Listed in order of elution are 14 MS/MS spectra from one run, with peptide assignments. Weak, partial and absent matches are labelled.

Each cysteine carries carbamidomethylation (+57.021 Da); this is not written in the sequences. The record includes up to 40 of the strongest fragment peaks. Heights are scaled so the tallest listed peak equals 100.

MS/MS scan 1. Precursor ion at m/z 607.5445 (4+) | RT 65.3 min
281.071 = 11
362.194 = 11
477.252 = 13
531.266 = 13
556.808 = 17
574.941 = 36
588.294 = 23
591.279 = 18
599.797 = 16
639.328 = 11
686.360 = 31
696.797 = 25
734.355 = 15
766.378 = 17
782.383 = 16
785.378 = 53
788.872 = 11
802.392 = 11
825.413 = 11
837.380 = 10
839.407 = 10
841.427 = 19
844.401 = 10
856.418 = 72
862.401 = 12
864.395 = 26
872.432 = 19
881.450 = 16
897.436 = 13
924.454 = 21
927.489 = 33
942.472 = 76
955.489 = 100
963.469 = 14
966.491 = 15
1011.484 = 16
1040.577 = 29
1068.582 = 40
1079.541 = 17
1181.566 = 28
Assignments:
  734.36 y6
  1181.57 y10
  591.28 y10^2
  788.87 y13^2
  862.40 y14^2
  477.25 b4
  362.19 b3-H2O
  588.29 b5-NH3
  686.36 b6-H2O
  963.47 b8-NH3
Best candidate: NKHPQVFEEHGLNYEQCLGK (90%)
Bond coverage: 5 of 19 | Protein's organism: Toxoplasma gondii | Neutral mass: 2426.149 Da | Order not fixed by the main ion series: N1-P4, Q5-V6, E8-H10, G11-Y14, E15-K20

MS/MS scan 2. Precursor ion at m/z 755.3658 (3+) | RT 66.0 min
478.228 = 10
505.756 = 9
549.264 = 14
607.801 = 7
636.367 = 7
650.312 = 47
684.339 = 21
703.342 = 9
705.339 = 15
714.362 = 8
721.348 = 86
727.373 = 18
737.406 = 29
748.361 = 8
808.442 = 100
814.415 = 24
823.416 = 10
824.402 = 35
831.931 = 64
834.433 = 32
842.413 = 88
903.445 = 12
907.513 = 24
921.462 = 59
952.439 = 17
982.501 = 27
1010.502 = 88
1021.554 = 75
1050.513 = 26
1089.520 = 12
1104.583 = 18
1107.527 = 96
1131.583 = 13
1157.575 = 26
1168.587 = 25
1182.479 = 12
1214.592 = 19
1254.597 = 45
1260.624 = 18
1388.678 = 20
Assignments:
  478.23 y4
  549.26 y5
  650.31 y6
  721.35 y7
  834.43 y8
  921.46 y9
  1050.51 y10
  1107.53 y11
  1254.60 y12
  684.34 b7
  842.41 b9
  1010.50 b11
  505.76 b11^2
  1157.58 b12
  1214.59 b13
  607.80 b13^2
  703.34 y7-H2O
  1089.52 y11-H2O
  824.40 b9-H2O
  814.42 a9
  982.50 a11
Best candidate: RQPTGSGASPAFGESLATASSER (90%)
Bond coverage: 11 of 22 | Protein's organism: Toxoplasma gondii | Neutral mass: 2263.076 Da | Order not fixed by the main ion series: R1-G7, A8-S9, P10-A11, S20-R23

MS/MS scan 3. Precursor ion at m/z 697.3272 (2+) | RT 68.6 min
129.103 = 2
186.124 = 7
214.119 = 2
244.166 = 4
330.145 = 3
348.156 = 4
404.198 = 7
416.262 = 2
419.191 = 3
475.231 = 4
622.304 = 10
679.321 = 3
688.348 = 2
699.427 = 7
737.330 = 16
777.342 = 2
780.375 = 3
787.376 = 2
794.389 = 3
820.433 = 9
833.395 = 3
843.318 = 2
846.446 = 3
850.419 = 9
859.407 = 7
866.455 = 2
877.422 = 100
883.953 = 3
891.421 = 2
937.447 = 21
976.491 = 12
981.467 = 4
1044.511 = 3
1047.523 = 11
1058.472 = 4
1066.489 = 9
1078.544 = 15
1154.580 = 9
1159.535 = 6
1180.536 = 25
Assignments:
  244.17 y2
  404.20 y3
  475.23 y4
  622.30 y5
  737.33 y6
  850.42 y7
  937.45 y8
  1066.49 y9
  1180.54 y10
  214.12 b2
  129.10 y1-H2O
  833.40 y7-NH3
  186.12 a2
Best candidate: NVNESIDFACPK (99%)
Bond coverage: 9 of 11 | Neutral mass: 1392.640 Da | Order not fixed by the main ion series: N1-V2, P11-K12

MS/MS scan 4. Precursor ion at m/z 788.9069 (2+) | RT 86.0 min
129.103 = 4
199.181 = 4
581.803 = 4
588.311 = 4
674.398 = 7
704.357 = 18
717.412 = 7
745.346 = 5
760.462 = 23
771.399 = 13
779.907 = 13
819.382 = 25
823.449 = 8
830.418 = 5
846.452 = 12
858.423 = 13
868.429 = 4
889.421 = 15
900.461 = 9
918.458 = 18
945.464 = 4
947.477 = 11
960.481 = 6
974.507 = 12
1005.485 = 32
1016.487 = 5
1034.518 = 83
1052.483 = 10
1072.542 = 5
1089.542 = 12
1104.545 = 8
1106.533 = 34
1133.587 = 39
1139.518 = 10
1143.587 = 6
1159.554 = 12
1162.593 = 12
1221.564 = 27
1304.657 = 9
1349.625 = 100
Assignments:
  704.36 y6
  819.38 y7
  918.46 y8
  1005.49 y9
  1106.53 y10
  1221.56 y11
  1349.63 y13
  199.18 a2
Best candidate: ILGADTSVDLEETGR selected as M+1 (90%)
Bond coverage: 7 of 14 | Neutral mass: 1575.799 Da (M+1 peak) | Order not fixed by the main ion series: G3-A4, L10-R15

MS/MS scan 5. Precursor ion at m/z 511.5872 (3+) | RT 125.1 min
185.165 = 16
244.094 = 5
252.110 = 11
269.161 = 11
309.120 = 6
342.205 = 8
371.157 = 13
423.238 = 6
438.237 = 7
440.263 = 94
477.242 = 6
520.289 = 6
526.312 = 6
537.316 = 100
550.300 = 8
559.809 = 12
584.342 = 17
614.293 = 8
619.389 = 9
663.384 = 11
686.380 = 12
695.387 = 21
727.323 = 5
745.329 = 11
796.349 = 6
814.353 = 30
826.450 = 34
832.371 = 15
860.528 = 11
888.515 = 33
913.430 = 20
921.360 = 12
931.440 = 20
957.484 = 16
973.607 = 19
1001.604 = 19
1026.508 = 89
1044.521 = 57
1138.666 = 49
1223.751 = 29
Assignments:
  342.21 b3
  663.38 b6
  826.45 b7
  957.48 b8
  1044.52 b9
  244.09 y3-H2O
  1026.51 b9-H2O
  185.17 a2
Best candidate: LVELAHYMSVQDGA (90%)
Bond coverage: 5 of 13 | Neutral mass: 1531.740 Da | Order not fixed by the main ion series: L1-E3, L4-H6, V10-A14

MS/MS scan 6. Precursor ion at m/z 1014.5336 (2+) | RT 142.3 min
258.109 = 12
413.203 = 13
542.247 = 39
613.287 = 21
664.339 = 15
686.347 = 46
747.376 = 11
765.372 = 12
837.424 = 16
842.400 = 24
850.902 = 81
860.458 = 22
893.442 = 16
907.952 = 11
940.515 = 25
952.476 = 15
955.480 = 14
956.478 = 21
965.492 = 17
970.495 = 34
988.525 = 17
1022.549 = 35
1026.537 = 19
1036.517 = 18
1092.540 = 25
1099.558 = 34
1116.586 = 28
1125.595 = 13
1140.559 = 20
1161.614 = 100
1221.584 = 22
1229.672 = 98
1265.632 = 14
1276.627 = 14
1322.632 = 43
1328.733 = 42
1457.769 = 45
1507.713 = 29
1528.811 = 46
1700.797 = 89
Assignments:
  860.46 y7
  988.53 y8
  1116.59 y9
  1229.67 y10
  1328.73 y11
  1457.77 y12
  1528.81 y13
  258.11 b3
  970.50 y8-H2O
  1099.56 y9-NH3
Best candidate: EAGLEAEVLQQDDIEKLK (90%)
Bond coverage: 8 of 17 | Neutral mass: 2027.053 Da | Order not fixed by the main ion series: E1-G3, L4-E5, D12-K18

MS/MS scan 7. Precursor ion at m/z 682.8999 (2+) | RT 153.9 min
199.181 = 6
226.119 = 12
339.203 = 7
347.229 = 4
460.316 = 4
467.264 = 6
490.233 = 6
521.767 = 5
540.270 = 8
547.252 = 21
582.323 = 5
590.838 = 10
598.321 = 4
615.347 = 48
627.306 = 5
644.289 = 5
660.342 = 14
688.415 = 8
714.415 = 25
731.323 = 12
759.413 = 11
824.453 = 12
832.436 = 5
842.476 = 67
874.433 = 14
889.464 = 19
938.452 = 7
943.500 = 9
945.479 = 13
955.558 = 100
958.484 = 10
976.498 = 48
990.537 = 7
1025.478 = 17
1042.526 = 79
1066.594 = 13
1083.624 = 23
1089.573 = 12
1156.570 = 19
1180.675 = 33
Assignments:
  615.35 y5
  714.42 y6
  842.48 y7
  955.56 y8
  1083.62 y9
  1180.68 y10
  590.84 y10^2
  598.32 y5-NH3
  1066.59 y9-NH3
  582.32 y10-NH3^2
  226.12 internal PQ
  339.20 internal LPQ
  467.26 internal PQIQ
Best candidate: ALPQIQVPTELR (99%)
Bond coverage: 6 of 11 | Protein's organism: Toxoplasma gondii | Neutral mass: 1363.785 Da | Order not fixed by the main ion series: A1-L2, P8-R12
Further peaks fit a co-eluting peptide: LPNPADVLGPMDK/2 at m/z 683.86, with y4 490.23, y5 547.25, y6 660.34, y7 759.41, y8 874.43, y10 1042.53, y11 1156.57

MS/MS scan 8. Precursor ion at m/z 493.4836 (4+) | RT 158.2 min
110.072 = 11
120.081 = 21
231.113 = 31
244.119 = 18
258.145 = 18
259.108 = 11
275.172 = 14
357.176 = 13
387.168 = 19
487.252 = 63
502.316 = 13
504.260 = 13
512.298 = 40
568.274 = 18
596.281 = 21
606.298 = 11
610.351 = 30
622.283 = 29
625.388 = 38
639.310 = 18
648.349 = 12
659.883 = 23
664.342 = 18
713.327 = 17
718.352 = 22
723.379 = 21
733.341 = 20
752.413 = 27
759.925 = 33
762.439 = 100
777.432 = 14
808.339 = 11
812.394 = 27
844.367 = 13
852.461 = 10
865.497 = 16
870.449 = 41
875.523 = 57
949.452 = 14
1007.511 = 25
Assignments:
  275.17 y2
  487.25 y4
  723.38 y6
  870.45 y7
  1007.51 y8
  504.26 y8^2
  718.35 y12^2
  258.15 y2-NH3
  606.30 y5-H2O
  259.11 b2-H2O
  387.17 b3-H2O
  110.07 imm H
  120.08 imm F
Best candidate: EFQMGEIEHFVHPDQK (90%)
Bond coverage: 6 of 15 | Protein's organism: Toxoplasma gondii | Neutral mass: 1969.905 Da | Order not fixed by the main ion series: E1-M4, G5-E8, V11-H12, P13-D14, Q15-K16

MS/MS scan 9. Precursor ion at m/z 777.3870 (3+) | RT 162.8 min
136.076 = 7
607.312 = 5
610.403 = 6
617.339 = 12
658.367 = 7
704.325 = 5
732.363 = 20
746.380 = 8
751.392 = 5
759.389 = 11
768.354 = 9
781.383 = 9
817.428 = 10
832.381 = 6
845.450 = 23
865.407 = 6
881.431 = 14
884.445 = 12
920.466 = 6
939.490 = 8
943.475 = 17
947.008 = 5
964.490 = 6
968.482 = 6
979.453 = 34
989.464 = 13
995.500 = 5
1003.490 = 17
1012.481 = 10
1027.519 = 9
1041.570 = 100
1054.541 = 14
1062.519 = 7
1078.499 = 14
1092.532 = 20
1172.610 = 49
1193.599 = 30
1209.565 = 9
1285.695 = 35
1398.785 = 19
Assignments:
  617.34 y5
  732.36 y6
  845.45 y7
  1041.57 y9
  1172.61 y10
  1285.70 y11
  1398.79 y12
  947.01 y18^2
  136.08 imm Y
Best candidate: YNCAGTGAHLIMPVLDNQISR (90%)
Bond coverage: 8 of 20 | Neutral mass: 2329.139 Da | Order not fixed by the main ion series: Y1-C3, A4-H9, P13-V14, N17-R21

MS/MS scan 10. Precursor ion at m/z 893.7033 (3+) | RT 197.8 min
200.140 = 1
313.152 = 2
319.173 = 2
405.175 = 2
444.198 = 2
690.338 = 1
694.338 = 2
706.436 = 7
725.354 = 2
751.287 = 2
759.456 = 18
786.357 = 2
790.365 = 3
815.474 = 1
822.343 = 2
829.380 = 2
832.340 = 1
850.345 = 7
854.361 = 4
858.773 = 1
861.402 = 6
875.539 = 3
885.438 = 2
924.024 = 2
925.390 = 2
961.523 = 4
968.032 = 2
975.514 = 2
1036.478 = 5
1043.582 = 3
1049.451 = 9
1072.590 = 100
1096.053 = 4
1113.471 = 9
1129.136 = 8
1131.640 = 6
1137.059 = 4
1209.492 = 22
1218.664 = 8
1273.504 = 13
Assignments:
  319.17 y3
  694.34 y6
  854.36 y7
  925.39 y8
  1113.47 y10
  1273.50 y11
  751.29 b7
  850.35 b8
  790.37 y7-CH4SO
  861.40 y8-CH4SO
  1209.49 y11-CH4SO
  786.36 b8-CH4SO
  832.34 b8-H2O
Best candidate: VM[Oxidation]CEASGVPTNMICGMACM[Oxidation]LDSGR (90%)
Bond coverage: 8 of 23 | Protein's organism: Toxoplasma gondii | Neutral mass: 2678.088 Da | Order not fixed by the main ion series: V1-G7, P9-I13, G15-M16, M19-D21, S22-R24

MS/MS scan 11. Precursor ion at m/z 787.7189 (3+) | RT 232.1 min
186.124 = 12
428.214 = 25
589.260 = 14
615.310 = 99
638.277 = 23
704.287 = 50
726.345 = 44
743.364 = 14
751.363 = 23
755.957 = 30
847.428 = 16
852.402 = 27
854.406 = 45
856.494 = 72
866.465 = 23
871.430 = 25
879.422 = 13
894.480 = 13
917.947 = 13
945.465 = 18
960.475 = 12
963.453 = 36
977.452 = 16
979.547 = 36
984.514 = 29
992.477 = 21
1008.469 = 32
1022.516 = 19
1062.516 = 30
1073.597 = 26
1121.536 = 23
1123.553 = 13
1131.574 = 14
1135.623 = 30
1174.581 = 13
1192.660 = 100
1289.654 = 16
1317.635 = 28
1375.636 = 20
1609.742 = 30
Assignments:
  615.31 y5
  743.36 y6
  871.43 y7
  984.51 y8
  1131.57 y9
  1375.64 y11
  1609.74 y13
  917.95 y15^2
  428.21 b4
  726.35 y6-NH3
  854.41 y7-NH3
  186.12 a2
  589.26 internal PQSFE
  704.29 internal PQSFED
Best candidate: NVVDVPQSFEDFLQQPDQQK (90%)
Bond coverage: 9 of 19 | Protein's organism: Toxoplasma gondii | Neutral mass: 2360.135 Da | Order not fixed by the main ion series: N1-D4, P6-Q7, S8-F9, E10-D11, P16-K20

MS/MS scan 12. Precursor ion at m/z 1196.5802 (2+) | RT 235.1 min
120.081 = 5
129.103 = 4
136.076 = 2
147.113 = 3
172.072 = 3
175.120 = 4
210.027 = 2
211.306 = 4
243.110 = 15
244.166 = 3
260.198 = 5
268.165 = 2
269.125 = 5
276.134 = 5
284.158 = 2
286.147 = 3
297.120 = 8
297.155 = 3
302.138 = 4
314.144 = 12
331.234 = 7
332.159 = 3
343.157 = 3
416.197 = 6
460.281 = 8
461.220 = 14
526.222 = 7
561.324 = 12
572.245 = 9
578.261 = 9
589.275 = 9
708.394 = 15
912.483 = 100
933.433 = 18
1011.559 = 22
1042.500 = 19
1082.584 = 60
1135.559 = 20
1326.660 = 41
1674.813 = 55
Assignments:
  147.11 y1
  260.20 y2
  331.23 y3
  460.28 y4
  561.32 y5
  708.39 y6
  912.48 y8
  1011.56 y9
  1082.58 y10
  1326.66 y12
  172.07 b2
  243.11 b3
  314.14 b4
  461.22 b5
  589.28 b6
  129.10 y1-H2O
  297.12 b4-NH3
  572.25 b6-NH3
  276.13 internal FQ
  302.14 internal TEA
  120.08 imm F
  136.08 imm Y
Best candidate: GNAAFQEGKYEDAVGFFTEAIK (99%)
Bond coverage: 15 of 21 | Protein's organism: Toxoplasma gondii | Neutral mass: 2391.146 Da | Order not fixed by the main ion series: G1-N2, E7-Y10, E11-D12, G15-F16

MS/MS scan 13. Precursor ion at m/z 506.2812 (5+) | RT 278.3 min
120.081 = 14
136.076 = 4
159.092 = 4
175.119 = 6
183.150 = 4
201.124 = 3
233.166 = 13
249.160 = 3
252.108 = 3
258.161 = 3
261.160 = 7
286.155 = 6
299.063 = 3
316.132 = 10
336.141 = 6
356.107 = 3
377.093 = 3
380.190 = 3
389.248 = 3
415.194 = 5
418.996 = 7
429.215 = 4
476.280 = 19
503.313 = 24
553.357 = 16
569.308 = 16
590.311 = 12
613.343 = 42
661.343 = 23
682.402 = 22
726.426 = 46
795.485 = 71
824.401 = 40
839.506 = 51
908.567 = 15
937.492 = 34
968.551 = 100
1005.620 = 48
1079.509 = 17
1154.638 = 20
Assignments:
  175.12 y1
  553.36 y4
  682.40 y5
  795.49 y6
  908.57 y7
  1005.62 y8
  503.31 y8^2
  252.11 b2
  590.31 b5
  661.34 b6
  824.40 b7
  937.49 b8
  380.19 internal LEH
  136.08 imm Y
Best candidate: NHPQLAYLVEEDIPILEHLKR (99%)
Bond coverage: 11 of 20 | Protein's organism: Toxoplasma gondii | Neutral mass: 2526.370 Da | Order not fixed by the main ion series: N1-H2, P3-L5, V9-I13, H18-K20

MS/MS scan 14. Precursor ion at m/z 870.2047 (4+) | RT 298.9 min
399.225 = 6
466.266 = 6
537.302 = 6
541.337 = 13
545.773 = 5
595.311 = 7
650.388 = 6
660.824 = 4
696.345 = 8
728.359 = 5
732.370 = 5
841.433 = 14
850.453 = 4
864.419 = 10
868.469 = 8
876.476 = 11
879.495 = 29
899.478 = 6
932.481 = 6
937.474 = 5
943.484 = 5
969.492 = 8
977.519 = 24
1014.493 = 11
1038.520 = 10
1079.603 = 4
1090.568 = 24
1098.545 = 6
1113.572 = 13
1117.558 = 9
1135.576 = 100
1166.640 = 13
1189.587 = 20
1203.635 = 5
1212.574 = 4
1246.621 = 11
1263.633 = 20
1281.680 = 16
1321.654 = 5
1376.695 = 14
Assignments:
  937.47 y8
  1038.52 y9
  1135.58 y10
  1263.63 y11
  399.23 b4
  1117.56 y10-H2O
  1246.62 y11-NH3
Best candidate: VLDAVPPSTHPMTQLVMAAAALQPTSELAQAYR (60%); else none of these (40%)
Neutral mass: 3476.790 Da

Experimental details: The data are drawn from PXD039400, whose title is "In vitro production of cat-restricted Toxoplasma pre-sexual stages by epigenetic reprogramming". The study's record names Homo sapiens and Toxoplasma gondii RH. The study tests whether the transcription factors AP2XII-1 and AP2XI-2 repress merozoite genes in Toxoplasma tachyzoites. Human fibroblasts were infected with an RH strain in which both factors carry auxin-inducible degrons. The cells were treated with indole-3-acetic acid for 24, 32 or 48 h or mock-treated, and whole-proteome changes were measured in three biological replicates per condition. Sample conditions: strain: RH AP2XII-1 mAID / AP2XI-2 mAID; material: infected human foreskin fibroblast cells; genotype: AP2XII-1 and AP2XI-2 conditional double knockdown (auxin-inducible degron); treatment: indole-3-acetic acid (AP2 depletion); time: 48 h; medium: DMEM with 10% fetal bovine serum. Protease used: trypsin. Measured on Q Exactive HF.